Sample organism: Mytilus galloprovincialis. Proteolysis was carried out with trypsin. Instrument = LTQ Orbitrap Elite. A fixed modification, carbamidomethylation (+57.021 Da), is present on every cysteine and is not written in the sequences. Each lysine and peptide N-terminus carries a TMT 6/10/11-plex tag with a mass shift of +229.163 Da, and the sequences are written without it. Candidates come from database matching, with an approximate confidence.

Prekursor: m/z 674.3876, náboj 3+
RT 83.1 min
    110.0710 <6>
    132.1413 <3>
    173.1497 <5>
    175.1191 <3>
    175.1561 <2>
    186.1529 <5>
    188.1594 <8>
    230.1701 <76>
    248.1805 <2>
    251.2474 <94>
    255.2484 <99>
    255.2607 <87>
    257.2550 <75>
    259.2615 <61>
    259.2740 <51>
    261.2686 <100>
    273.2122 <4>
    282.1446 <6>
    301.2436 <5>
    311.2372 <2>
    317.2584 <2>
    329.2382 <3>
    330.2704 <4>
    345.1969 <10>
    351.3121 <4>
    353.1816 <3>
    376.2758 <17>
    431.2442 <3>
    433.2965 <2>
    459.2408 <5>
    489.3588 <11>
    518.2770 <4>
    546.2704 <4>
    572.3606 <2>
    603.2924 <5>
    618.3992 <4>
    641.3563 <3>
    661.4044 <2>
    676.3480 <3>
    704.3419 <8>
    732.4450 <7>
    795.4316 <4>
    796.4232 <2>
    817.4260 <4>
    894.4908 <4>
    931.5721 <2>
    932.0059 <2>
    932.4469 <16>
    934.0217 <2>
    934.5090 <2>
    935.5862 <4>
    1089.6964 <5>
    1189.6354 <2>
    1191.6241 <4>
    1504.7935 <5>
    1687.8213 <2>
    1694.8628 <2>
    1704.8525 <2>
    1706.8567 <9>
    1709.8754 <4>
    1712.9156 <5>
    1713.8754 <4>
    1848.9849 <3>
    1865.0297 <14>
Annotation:
376.2758	y1
489.3588	y2
618.3992	y3
732.4450	y4
1089.6964	y5
345.1969	b1
459.2408	b2
546.2704	b3
603.2924	b4
704.3419	b5
817.4260	b6
932.4469	b7
431.2442	a2
518.2770	a3
676.3480	a5
230.1701	whole tag
Ranking:
* DNSGTIDKNELK | high
Mods: only the fixed ones | Formula: C78[13C]12H152N19[15N]3O29 | Calculated monoisotopic mass: 2020.1409 Da | Error: +0.0 ppm | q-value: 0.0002 | Protein match: EF-hand domain-containing protein (MGAL_10B069027, A0A8B6C1I8) | Protein positions: 83-94 | Measured neutral mass: 2020.141 Da | Order not shown by the fragments: none